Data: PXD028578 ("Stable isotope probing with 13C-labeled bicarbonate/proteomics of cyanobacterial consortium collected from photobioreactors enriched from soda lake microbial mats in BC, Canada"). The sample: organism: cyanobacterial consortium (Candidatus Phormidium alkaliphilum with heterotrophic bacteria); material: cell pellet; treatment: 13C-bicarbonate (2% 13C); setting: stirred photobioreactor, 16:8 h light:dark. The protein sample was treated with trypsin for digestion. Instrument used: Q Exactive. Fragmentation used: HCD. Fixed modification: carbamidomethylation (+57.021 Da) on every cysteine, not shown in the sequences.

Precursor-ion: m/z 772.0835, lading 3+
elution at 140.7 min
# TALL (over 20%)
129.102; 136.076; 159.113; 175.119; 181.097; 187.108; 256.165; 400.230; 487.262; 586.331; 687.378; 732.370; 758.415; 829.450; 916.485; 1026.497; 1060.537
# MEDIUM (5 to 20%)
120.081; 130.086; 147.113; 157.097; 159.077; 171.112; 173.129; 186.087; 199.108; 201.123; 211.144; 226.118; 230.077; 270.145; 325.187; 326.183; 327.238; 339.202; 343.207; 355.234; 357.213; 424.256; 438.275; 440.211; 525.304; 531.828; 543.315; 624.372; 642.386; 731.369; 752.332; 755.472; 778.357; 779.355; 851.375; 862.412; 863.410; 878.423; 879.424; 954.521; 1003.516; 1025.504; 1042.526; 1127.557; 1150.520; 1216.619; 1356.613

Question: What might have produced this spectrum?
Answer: VGVVTSVLGQGTGVGSASATVSGPAR, 0.95

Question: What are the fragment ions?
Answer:
* 129.102 = a2
* 157.097 = b2
* 159.077 = int GT
* 159.113 = int SV-CO
* 171.112 = int LG
* 173.129 = int VT-CO
* 175.119 = y1
* 186.087 = int GQ
* 187.108 = int SV
* 201.123 = int VT
* 226.118 = int GPA
* 256.165 = b3
* 326.183 = y3-NH3
* 327.238 = a4
* 343.207 = y3
* 355.234 = b4
* 357.213 = int GVVT
* 400.230 = y4
* 438.275 = b5-H2O
* 487.262 = y5
* 525.304 = b6-H2O
* 543.315 = b6
* 586.331 = y6
* 624.372 = b7-H2O
* 642.386 = b7
* 687.378 = y7
* 755.472 = b8
* 758.415 = y8
* 916.485 = y10
* 1003.516 = y11
* 1042.526 = y12-H2O
* 1060.537 = y12
* 1216.619 = y14

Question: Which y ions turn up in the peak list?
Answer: y1, y3, y4, y5, y6, y7, y8, y10, y11, y12 and y14.

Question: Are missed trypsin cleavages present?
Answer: None.

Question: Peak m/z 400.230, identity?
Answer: The signal at m/z 400.230 corresponds to y4, namely the last 4 residues (GPAR), charge 1+.

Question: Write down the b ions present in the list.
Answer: b2, b3, b4, b6, b7 and b8.